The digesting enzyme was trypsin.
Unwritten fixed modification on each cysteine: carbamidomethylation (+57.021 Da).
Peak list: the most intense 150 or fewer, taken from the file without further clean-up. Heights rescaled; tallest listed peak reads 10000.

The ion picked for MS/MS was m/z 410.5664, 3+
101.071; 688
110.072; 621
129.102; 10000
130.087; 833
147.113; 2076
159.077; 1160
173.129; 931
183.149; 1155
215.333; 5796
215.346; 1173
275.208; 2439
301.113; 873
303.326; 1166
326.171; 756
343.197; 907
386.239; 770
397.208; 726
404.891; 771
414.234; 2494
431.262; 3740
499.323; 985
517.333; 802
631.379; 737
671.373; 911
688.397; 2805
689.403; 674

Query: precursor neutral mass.
By the relation M = (m/z − 1.00728) × 3, M is 1228.677 Da.

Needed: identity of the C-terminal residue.
Lysine, symbol K.

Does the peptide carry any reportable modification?
No modifications to list.

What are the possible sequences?
1. KVDAQGNEIKK, 99%

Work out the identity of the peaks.
129.102: y1-H2O
688.397: y6
414.234: b4
275.208: y2
147.113: y1
499.323: y4-H2O
671.373: y6-NH3
343.197: b3
301.113: int GNE
130.087: y1-NH3
517.333: y4
404.891: precursor-NH3+++
386.239: a4
326.171: b3-NH3
631.379: y5
397.208: b4-NH3
101.071: immonium Q
689.403: y6 M+1